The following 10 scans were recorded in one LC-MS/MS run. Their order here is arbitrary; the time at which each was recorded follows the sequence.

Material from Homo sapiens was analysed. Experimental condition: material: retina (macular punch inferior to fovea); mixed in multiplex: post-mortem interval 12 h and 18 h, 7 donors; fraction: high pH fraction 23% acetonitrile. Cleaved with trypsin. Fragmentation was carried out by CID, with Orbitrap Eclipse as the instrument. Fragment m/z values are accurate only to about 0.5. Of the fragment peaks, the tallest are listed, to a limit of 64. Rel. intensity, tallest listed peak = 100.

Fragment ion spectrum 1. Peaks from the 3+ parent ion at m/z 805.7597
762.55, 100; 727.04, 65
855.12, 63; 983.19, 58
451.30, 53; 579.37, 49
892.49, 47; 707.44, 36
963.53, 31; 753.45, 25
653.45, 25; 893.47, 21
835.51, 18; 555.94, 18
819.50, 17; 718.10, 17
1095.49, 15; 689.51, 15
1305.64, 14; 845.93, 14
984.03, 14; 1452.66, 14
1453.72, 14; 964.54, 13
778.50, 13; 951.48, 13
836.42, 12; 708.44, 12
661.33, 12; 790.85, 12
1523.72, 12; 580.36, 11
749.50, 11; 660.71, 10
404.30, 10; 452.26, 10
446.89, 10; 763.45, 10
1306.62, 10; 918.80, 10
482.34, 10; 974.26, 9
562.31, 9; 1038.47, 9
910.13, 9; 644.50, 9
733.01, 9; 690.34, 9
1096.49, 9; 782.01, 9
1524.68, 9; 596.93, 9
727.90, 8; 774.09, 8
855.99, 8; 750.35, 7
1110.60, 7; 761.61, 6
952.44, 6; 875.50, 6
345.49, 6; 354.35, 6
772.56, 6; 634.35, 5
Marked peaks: y_3^2 354.35 | b_1 404.30 | y_6^2 446.89 | y_1 451.30 | y_1 13C 452.26 | y_7^2 482.34 | y_8^2 555.94 | y_2-NH3 562.31 | y_2 579.37 | y_2 13C 580.36 | b_9^2 596.93 | b_3 634.35 | b_10-H2O^2 644.50 | b_10^2 653.45 | y_10^2 661.33 | y_11^2 689.51 | y_3 707.44 | y_3 13C 708.44 | b_11^2 727.04 | y_12^2 733.01 | b_4 749.50 | b_4 13C 750.35 | b_12-H2O^2 753.45 | b_12^2 762.55 | y_4 778.50 | b_13^2 or y_13^2 790.85 | b_14^2 819.50 | y_5 835.51 | b_15-H2O^2 845.93 | b_15^2 855.12 | y_6-NH3 875.50 | y_6 892.49 | y_6 13C 893.47 | b_16-H2O^2 910.13 | b_16^2 918.80 | b_6 951.48 | b_6 13C 952.44 | y_7 963.53 | y_7 13C 964.54 | b_17^2 983.19 | b_7 1038.47 | b_8 1095.49 | b_8 13C 1096.49 | y_8 1110.60 | b_10 1305.64 | b_10 13C 1306.62 | b_11 1452.66 | b_11 13C 1453.72 | b_12 1523.72 | b_12 13C 1524.68
Peptide call: (+304.21)-VTEDSDSGPLFAGGAQQK(+304.21) (prob. 0.99)
tR = 57.9 min

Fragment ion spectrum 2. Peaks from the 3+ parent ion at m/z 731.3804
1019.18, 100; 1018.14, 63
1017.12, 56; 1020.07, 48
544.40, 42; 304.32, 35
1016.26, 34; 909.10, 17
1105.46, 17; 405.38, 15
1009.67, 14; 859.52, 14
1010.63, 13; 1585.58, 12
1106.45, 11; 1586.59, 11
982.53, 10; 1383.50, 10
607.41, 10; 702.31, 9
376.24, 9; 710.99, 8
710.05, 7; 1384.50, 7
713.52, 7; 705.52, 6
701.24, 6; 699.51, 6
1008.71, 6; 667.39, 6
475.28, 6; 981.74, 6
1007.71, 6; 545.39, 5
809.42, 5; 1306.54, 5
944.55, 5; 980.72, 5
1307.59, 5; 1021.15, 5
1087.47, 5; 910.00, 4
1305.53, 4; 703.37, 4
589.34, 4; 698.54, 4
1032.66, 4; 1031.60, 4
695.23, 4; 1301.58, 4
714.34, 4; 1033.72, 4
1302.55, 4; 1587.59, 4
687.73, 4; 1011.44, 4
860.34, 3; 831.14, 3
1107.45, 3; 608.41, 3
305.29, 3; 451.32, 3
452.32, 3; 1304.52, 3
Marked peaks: y_2^2 304.32 | b_1 376.24 | y_4^2 405.38 | b_2 475.28 | b_8-H2O^2 or y_6^2 544.40 | y_2 607.41 | y_2 13C 608.41 | b_5 702.31 | b_5 13C 703.37 | y_4 809.42 | y_12^2 859.52 | y_13^2 909.10 | b_13^2 1009.67 | b_8 1105.46 | b_8 13C 1106.45 | b_10 1383.50 | b_10 13C 1384.50 | b_12 1585.58 | b_12 13C 1586.59
Peptide call: (+304.21)-AVGGIC(+57.02)QDYDSDK(+304.21)R (prob. 0.99)
tR = 41.9 min

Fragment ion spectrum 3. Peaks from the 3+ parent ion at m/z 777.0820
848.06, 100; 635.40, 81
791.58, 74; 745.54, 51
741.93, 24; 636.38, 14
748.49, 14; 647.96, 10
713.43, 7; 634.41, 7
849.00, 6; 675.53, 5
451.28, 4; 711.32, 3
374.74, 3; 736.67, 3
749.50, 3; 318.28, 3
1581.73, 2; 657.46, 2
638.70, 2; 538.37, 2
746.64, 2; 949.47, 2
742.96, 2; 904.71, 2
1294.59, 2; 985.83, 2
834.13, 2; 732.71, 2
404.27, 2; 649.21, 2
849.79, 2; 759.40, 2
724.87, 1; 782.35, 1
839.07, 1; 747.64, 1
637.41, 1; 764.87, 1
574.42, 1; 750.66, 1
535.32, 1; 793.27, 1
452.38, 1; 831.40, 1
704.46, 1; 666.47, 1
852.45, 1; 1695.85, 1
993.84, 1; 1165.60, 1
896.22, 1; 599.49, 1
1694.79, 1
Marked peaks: y_3^2 318.28 | y_4^2 374.74 | y_1 451.28 | y_1 13C 452.38 | b_2 535.32 | y_2 538.37 | y_3 635.40 | y_3 13C 636.38 | b_9^2 647.96 | b_10^2 713.43 | b_11^2 741.93 | y_4 748.49 | y_4 13C 749.50 | b_12^2 791.58 | b_13^2 848.06 | b_8 1165.60 | b_9 1294.59 | b_12 1581.73 | b_13 1694.79 | b_13 13C 1695.85
Peptide call: (+304.21)-VMLEGDSEEMGVIPSK(+304.21) (prob. 0.99)
tR = 73.3 min

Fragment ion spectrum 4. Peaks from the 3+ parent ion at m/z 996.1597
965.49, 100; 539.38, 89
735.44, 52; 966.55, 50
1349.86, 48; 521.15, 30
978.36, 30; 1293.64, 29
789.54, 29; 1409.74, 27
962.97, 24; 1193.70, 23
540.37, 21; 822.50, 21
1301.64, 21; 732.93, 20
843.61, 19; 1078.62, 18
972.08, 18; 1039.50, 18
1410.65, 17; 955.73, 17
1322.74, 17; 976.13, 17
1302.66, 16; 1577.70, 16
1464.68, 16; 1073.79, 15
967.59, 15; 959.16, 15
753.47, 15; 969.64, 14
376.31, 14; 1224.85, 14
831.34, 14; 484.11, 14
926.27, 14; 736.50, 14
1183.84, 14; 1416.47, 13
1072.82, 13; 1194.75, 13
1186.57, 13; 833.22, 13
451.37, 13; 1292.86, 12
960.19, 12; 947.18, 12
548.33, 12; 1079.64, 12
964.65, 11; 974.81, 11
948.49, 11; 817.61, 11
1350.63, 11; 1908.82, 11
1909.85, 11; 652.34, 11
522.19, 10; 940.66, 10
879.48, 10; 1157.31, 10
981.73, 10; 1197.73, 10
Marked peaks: b_1 376.31 | y_5 or b_2 539.38 | y_6 652.34 | b_4 735.44 | b_4 13C 736.50 | y_7 753.47 | b_11^2 789.54 | b_5 822.50 | b_12^2 833.22 | y_15^2 843.61 | b_6 879.48 | y_9-NH3 948.49 | y_9 965.49 | y_9 13C 966.55 | y_17^2 974.81 | b_7 1039.50 | y_10 1078.62 | y_10 13C 1079.64 | b_8 1186.57 | y_11 1193.70 | y_11 13C 1194.75 | y_22^2 or b_19^2 1224.85 | b_9 1301.64 | b_9 13C 1302.66 | y_12 1322.74 | b_21^2 1349.86 | y_13 1409.74 | y_13 13C 1410.65 | b_10 1464.68 | b_11 1577.70 | b_14 1908.82 | b_14 13C 1909.85
Peptide call: (+304.21)-AYPVSGC(+57.02)FDYLSEDLPDTIHIGGR (prob. 0.99)
tR = 86.2 min

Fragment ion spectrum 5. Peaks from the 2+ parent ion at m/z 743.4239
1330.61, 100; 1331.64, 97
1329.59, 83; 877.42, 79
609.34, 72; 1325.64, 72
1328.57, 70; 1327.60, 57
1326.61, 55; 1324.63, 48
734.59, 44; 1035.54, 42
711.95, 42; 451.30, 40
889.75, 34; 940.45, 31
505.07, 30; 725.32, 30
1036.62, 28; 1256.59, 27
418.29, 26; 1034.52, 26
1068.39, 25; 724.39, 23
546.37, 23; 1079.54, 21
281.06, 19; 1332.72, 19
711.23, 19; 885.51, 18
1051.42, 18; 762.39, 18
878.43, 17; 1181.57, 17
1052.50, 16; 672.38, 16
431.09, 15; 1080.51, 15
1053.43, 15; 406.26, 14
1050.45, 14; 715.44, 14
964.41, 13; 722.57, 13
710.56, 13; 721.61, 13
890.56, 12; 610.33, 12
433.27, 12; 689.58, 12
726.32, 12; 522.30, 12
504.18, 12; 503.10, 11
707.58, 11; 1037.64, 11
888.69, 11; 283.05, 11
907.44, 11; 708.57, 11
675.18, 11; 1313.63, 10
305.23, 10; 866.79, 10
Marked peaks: b_1 418.29 | y_1-H2O 433.27 | y_1 451.30 | y_2 522.30 | b_2 546.37 | y_3 609.34 | y_3 13C 610.33 | y_4 724.39 | precursor-H2O^2 734.59 | b_4 762.39 | b_5 877.42 | b_5 13C 878.43 | y_6 940.45 | b_6 964.41 | b_7 1035.54 | b_7 13C 1036.62 | y_7 1068.39
Peptide call: (+304.21)-LQSEDSAK(+304.21) (prob. 0.99)
tR = 34.0 min

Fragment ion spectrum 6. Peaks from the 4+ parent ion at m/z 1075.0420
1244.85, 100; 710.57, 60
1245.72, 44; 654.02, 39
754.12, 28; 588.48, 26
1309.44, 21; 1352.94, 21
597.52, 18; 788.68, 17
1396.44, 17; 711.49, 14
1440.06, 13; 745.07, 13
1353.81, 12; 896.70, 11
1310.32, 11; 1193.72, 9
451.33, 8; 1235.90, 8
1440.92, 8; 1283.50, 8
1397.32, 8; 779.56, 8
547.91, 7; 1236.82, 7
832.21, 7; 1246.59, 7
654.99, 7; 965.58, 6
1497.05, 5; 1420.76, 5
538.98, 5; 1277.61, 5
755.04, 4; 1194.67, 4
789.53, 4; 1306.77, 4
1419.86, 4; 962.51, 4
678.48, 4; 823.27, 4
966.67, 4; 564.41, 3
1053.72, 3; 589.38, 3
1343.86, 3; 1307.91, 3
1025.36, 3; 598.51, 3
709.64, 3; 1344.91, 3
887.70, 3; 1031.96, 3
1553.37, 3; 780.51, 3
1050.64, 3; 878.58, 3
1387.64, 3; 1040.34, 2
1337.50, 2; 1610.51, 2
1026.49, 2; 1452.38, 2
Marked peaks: y_1 451.33 | y_2 564.41 | b_9^2 654.02 | y_3 678.48 | b_3 or b_10^2 710.57 | b_11^2 754.12 | y_4 779.56 | y_4 13C 780.51 | b_5 878.58 | y_6 965.58 | y_6 13C 966.67 | b_17^2 1053.72 | y_8 or b_8 1193.72 | y_19-H2O^2 1235.90 | y_19^2 1244.85 | b_9 1306.77 | y_20^2 1309.44 | y_21^2 1352.94 | y_22^2 1396.44 | b_10 1419.86 | y_23^2 1440.06 | b_23^2 1452.38
Peptide call: (+304.21)-EYIPADTVLLSSSEPQAMC(+57.02)YIETSNLDGETNLK(+304.21) (prob. 0.98)
tR = 96.7 min

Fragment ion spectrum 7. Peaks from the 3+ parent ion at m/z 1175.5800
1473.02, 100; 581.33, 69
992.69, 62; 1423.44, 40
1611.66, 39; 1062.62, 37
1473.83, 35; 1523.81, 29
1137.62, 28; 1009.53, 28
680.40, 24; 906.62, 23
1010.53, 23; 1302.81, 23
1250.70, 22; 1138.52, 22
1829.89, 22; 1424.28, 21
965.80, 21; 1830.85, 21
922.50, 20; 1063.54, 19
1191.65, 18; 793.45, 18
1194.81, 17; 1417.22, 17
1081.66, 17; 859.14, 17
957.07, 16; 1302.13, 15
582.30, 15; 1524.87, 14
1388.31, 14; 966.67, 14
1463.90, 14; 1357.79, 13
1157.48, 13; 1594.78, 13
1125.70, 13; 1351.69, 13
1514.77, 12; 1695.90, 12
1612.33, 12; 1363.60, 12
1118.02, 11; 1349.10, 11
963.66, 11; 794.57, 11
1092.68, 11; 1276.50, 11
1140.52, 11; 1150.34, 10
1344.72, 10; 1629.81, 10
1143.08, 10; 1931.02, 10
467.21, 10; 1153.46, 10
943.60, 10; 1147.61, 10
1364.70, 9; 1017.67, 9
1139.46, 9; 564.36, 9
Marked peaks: y_3 467.21 | y_4-NH3 564.36 | y_4 581.33 | y_4 13C 582.30 | y_5 680.40 | y_6 793.45 | y_6 13C 794.57 | b_13-H2O^2 906.62 | y_7 922.50 | b_14-H2O^2 957.07 | b_6 963.66 | b_15-H2O^2 992.69 | y_8 1009.53 | b_7 1062.62 | b_7 13C 1063.54 | b_16^2 1081.66 | y_9 1137.62 | y_9 13C 1138.52 | b_8 1191.65 | b_18^2 1194.81 | y_10 1250.70 | b_20^2 1302.13 | b_9 1351.69 | b_21-H2O^2 1357.79 | b_22^2 1423.44 | b_23-H2O^2 1463.90 | b_23^2 1473.02 | b_10 1514.77 | y_12 1523.81 | y_12 13C 1524.87 | y_13 1594.78 | b_25^2 1611.66 | b_11 1629.81 | y_14 1695.90 | b_13 1829.89 | b_13 13C 1830.85 | b_14 1931.02
Peptide call: (+304.21)-LVESTEVEC(+57.02)YDSLTAC(+57.02)LLQSELVNYER (prob. 0.99)
tR = 106.6 min

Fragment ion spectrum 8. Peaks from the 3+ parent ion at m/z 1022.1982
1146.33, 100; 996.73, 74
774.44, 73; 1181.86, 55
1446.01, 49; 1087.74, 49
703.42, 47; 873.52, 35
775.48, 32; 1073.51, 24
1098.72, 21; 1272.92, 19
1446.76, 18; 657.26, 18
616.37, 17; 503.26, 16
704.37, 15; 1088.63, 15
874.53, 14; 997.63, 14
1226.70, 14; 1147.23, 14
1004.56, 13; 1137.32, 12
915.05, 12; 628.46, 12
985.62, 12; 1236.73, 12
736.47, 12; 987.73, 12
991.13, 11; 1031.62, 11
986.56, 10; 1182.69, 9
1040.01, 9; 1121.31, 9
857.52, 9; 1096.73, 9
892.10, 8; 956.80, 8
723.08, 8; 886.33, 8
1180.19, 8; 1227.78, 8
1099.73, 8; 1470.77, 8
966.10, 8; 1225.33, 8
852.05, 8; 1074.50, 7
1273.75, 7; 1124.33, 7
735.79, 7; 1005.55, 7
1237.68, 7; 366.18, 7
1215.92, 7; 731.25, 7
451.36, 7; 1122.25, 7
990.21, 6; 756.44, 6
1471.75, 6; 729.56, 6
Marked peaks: y_4 503.26 | y_5 616.37 | b_3 628.46 | y_6 703.42 | y_6 13C 704.37 | b_4 729.56 | y_7-H2O 756.44 | y_7 774.44 | y_7 13C 775.48 | b_5 857.52 | y_8 873.52 | y_8 13C 874.53 | b_13^2 915.05 | b_6 985.62 | y_9 986.56 | b_14-H2O^2 987.73 | b_14^2 996.73 | b_15^2 1040.01 | y_10 1073.51 | y_10 13C 1074.50 | b_16-H2O^2 1087.74 | b_16^2 1096.73 | b_7 1098.72 | b_7 13C 1099.73 | b_17-H2O^2 1137.32 | b_17^2 1146.33 | b_18^2 1181.86 | b_19^2 1225.33 | b_8 1226.70 | b_8 13C 1227.78 | y_11 1236.73 | y_11 13C 1237.68 | b_20-H2O^2 1272.92 | b_23^2 1446.01 | b_10 1470.77 | b_10 13C 1471.75
Peptide call: (+304.21)-PLLTQQIQDEDDQYSLVASLDNVR (prob. 0.99)
tR = 90.8 min

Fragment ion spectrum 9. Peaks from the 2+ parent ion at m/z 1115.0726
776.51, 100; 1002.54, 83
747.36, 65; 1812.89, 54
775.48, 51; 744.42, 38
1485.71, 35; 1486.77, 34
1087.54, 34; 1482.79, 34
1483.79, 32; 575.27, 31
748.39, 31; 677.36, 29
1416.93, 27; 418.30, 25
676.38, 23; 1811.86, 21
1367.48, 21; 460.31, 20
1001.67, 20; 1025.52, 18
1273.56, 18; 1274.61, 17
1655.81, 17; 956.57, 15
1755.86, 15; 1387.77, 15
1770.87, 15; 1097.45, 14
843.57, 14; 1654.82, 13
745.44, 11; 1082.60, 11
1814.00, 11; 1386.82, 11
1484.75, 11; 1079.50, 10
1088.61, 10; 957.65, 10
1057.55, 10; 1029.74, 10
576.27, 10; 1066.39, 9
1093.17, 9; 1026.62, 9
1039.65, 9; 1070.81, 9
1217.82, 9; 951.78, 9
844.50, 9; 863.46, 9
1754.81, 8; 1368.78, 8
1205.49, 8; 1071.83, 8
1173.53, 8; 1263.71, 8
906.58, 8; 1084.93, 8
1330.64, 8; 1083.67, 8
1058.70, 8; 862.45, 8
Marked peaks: b_1 418.30 | y_4 460.31 | y_5 575.27 | y_5 13C 576.27 | b_5 744.42 | b_5 13C 745.44 | y_7 747.36 | y_7 13C 748.39 | b_6 843.57 | b_6 13C 844.50 | y_8 862.45 | y_17^2 906.58 | b_7 956.57 | b_7 13C 957.65 | y_9 1025.52 | y_9 13C 1026.62 | b_8-H2O 1039.65 | b_8 1057.55 | b_8 13C 1058.70 | y_11 1273.56 | y_11 13C 1274.61 | b_11 1482.79 | b_11 13C 1483.79 | y_13 1485.71 | y_13 13C 1486.77 | b_13 1654.82 | b_13 13C 1655.81 | y_16 1754.81 | y_17 1811.86
Peptide call: (+304.21)-IGPGDVLTFYDGDDLTAR (prob. 0.99)
tR = 87.2 min

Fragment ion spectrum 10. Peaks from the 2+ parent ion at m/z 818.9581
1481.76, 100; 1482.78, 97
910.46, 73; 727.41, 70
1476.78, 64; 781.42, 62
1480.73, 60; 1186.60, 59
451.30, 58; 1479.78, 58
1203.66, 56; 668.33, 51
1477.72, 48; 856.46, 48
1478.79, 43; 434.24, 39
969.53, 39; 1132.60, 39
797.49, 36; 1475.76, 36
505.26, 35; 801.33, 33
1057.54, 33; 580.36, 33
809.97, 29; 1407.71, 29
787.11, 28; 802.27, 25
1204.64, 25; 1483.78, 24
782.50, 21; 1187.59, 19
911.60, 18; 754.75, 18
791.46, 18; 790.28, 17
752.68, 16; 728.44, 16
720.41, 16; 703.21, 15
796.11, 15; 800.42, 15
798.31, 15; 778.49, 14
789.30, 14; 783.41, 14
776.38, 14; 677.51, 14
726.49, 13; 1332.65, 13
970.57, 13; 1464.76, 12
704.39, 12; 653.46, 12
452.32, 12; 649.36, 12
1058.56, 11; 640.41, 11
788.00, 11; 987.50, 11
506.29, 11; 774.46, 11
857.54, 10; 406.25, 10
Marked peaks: a_1 406.25 | b_1 434.24 | y_1 451.30 | y_1 13C 452.32 | b_2 505.26 | b_2 13C 506.29 | y_2 580.36 | a_3 640.41 | b_3 668.33 | y_3 727.41 | y_3 13C 728.44 | b_4 781.42 | b_4 13C 782.50 | precursor-H2O^2 809.97 | y_4 856.46 | y_4 13C 857.54 | b_5 910.46 | b_5 13C 911.60 | y_5 969.53 | y_5 13C 970.57 | b_6 1057.54 | b_6 13C 1058.56 | y_6 1132.60 | b_7 1186.60 | b_7 13C 1187.59 | y_7 1203.66 | y_7 13C 1204.64
Peptide call: (+304.21)-EAYLEFEK(+304.21) (prob. 0.99)
tR = 63.3 min